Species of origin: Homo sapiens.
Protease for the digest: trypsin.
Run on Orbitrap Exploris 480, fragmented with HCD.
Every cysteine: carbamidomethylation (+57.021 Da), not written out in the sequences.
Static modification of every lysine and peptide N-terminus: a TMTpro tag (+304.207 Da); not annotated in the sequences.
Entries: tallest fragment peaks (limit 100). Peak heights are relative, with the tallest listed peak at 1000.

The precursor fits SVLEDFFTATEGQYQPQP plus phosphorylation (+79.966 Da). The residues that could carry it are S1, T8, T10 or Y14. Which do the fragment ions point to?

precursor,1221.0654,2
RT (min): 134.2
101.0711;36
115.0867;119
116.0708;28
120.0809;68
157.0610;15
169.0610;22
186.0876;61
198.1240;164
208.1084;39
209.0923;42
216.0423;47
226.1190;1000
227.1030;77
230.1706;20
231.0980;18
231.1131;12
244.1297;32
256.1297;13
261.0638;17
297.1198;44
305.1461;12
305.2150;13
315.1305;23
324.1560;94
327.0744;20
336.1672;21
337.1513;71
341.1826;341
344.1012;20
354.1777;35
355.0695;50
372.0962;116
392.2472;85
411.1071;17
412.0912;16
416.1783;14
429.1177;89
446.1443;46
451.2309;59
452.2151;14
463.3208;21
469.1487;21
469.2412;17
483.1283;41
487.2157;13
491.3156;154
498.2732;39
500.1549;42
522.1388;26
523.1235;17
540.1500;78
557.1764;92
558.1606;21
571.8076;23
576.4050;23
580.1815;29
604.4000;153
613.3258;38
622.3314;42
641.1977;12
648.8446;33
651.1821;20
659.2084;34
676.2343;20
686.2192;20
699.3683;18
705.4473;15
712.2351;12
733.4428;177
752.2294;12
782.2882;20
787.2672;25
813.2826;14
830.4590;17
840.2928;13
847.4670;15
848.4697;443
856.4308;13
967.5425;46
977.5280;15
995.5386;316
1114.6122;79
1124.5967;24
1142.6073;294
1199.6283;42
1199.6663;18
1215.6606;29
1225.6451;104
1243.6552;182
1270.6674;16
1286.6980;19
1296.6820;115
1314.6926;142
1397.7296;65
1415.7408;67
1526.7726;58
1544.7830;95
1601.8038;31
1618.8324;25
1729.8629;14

b10 at 1415.7408, b11 at 1544.7830 and b12 at 1601.8038 can be matched with the modification on Y14, but not with it on T10. b8 at 1243.6552, b9 at 1314.6926 and b11 at 1544.7830 can be matched with the modification on Y14, but not with it on T8. Supporting ion data: b5 at 848.4697, b6 at 995.5386 and b7 at 1142.6073. Fit: Y14, not S1. Site assignment: Y14 (SVLEDFFTATEGQY[Phospho]QPQP).

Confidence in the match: confident
Marked peaks:
mz,ion
226.1190,y2-H2O
848.4697,b5
341.1826,y3
995.5386,b6
1142.6073,b7
1243.6552,b8
733.4428,b4
491.3156,b2
604.4000,b3
1314.6926,b9
372.0962,internal-QY[Phospho]
1296.6820,b9-H2O
1225.6451,b8-H2O
1544.7830,b11
324.1560,y3-NH3
557.1764,internal-GQY[Phospho]Q
429.1177,internal-GQY[Phospho]
392.2472,b1
1114.6122,a7
227.1030,y2-NH3
120.0809,imm(F)
1415.7408,b10
1397.7296,b10-H2O
186.0876,internal-GQ
451.2309,y4-H2O
1526.7726,b11-H2O
216.0423,imm(Y(ph))
967.5425,a6
297.1198,internal-EGQ-H2O
500.1549,internal-QY[Phospho]Q
101.0711,imm(Q)
354.1777,internal-QPQ
244.1297,y2
1601.8038,b12
1215.6606,a8
116.0708,y1
1124.5967,b7-H2O
315.1305,internal-EGQ
576.4050,a3
558.1606,internal-EGQY[Phospho]
463.3208,a2
469.1487,internal-Y[Phospho]QP
344.1012,internal-QY[Phospho]-CO
1286.6980,a9
231.0980,internal-TE
469.2412,y4
830.4590,b5-H2O
705.4473,a4
977.5280,b6-H2O
1729.8629,b13
452.2151,y4-NH3
416.1783,internal-TEGQ
305.2150,whole tag